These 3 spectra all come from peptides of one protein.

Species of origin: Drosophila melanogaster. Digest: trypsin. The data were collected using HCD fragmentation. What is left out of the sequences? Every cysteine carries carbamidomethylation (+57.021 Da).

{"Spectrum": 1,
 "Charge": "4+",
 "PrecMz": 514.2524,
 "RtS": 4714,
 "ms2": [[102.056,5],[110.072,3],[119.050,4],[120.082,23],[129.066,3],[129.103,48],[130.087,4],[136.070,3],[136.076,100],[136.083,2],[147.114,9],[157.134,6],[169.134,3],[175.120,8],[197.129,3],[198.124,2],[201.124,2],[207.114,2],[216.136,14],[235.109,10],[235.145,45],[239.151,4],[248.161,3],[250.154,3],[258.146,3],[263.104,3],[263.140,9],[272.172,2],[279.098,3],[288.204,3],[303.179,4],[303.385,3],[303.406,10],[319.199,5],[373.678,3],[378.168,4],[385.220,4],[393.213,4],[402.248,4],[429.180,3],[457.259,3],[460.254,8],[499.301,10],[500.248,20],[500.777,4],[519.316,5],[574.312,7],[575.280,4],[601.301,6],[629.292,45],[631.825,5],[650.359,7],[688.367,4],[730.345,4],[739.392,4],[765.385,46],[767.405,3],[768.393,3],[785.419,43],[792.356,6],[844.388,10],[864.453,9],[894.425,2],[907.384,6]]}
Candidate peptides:
1) VREDEYDFSKPLDGQQK (99%)
Peak labels: imm Y = 136.076, y(1)-H2O+ = 129.103, b(5)+ = 629.292, y(7)+ = 785.419, imm F = 120.082, b(4)+ = 500.248, int. SK = 216.136, int. FS = 235.109, y(1)+ = 147.114, y(4)+ = 460.254, y(10)++ = 574.312, b(7)+ = 907.384, a(5)+ = 601.301, b(6)+ = 792.356, imm E = 102.056, y(11)++ = 631.825, y(1)-NH3+ = 130.087, b(2)-NH3+ = 239.151, y(7)++ = 393.213, y(5)+ = 575.280, y(6)+ = 688.367, y(9)++ = 500.777, b(3)+ = 385.220, int. YD = 279.098, y(7)-NH3+ = 768.393, y(2)-NH3+ = 258.146, y(7)-H2O+ = 767.405, y(8)++ = 457.259, int. DF = 263.104, int. FS-CO = 207.114, int. SK-H2O = 198.124
Likely also present: YVDMSIATK/2 at m/z 514.26, with y(2)+ = 248.161, b(2)+ = 263.140, y(3)+ = 319.199, b(3)+ = 378.168, y(5)+ = 519.316, y(6)+ = 650.359, y(7)+ = 765.385, y(8)+ = 864.453

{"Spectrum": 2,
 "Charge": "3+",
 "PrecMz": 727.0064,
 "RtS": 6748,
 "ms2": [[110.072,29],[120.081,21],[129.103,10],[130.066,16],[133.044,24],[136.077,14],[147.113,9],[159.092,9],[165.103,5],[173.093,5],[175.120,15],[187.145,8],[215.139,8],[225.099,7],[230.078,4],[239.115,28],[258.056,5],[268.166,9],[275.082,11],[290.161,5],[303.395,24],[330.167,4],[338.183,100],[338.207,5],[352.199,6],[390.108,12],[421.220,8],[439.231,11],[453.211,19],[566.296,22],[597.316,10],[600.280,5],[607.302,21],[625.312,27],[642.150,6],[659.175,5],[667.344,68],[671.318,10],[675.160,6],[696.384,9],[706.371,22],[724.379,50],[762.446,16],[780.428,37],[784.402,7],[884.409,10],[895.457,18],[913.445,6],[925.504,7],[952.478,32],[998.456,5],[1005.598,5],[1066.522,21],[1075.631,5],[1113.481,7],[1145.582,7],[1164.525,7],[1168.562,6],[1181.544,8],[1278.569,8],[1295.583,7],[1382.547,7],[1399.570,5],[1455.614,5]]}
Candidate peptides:
1) HTLSWVCNDNGDITLDYR (99%)
Peak labels: y(2)+ = 338.183, y(5)+ = 667.344, b(6)+ = 724.379, y(6)+ = 780.428, y(8)+ = 952.478, imm H = 110.072, b(2)+ = 239.115, b(5)+ = 625.312, imm C(cam) = 133.044, y(4)+ = 566.296, b(6)-H2O+ = 706.371, y(9)+ = 1066.522, b(5)-H2O+ = 607.302, y(3)+ = 453.211, y(7)+ = 895.457, y(1)+ = 175.120, imm Y = 136.077, int. CND = 390.108, int. CN = 275.082, b(4)+ = 439.231, b(7)+ = 884.409, a(5)+ = 597.316, imm W = 159.092, a(6)+ = 696.384, int. TL = 215.139, int. TL-CO = 187.145, y(10)+ = 1181.544, y(11)-NH3+ = 1278.569, b(4)-H2O+ = 421.220, b(12)-NH3+ = 1382.547, b(9)+ = 1113.481, y(10)-NH3+ = 1164.525, y(11)+ = 1295.583, b(3)+ = 352.199, y(12)+ = 1455.614, b(12)+ = 1399.570, b(8)+ = 998.456, int. ND = 230.078, int. DIT = 330.167

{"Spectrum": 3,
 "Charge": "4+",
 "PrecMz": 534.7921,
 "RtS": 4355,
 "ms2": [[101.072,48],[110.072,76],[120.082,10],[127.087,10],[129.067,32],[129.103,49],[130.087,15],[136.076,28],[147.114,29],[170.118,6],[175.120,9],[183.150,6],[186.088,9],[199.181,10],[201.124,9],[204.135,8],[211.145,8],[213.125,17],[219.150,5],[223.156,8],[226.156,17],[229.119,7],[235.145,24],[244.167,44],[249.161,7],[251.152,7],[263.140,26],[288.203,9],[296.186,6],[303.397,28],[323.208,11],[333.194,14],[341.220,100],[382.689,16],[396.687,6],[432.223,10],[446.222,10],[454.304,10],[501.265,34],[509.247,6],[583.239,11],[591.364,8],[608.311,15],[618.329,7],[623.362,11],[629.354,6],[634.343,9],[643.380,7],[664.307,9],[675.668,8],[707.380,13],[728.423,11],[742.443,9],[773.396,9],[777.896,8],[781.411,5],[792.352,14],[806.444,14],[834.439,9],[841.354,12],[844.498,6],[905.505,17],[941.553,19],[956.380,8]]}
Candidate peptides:
1) GAGPEKDHVYLQLHHLPPK (99%)
Peak labels: y(3)+ = 341.220, imm H = 110.072, y(1)-H2O+ = 129.103, a(2)+ = 101.072, y(2)+ = 244.167, b(2)+ = 129.067, y(1)+ = 147.114, imm Y = 136.076, int. VY = 263.140, int. VY-CO = 235.145, y(2)-H2O+ = 226.156, y(1)-NH3+ = 130.087, y(3)-H2O+ = 323.208, y(6)+ = 728.423, y(10)++ = 623.362, y(4)+ = 454.304, b(9)++ = 446.222, b(3)+ = 186.088, b(14)++ = 773.396, y(5)+ = 591.364, int. LP = 211.145, int. LH-CO = 223.156, int. LH = 251.152, int. LP-CO = 183.150, y(5)++ = 296.186, b(8)++ = 396.687

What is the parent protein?
Succinate dehydrogenase [ubiquinone] flavoprotein subunit, mitochondrial (SdhA, Q94523).

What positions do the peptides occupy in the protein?
GAGPEKDHVYLQLHHLPPK (353-371), VREDEYDFSKPLDGQQK (597-613), HTLSWVCNDNGDITLDYR (623-640).

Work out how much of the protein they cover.
Covered: 54 of 661 residues = 8%.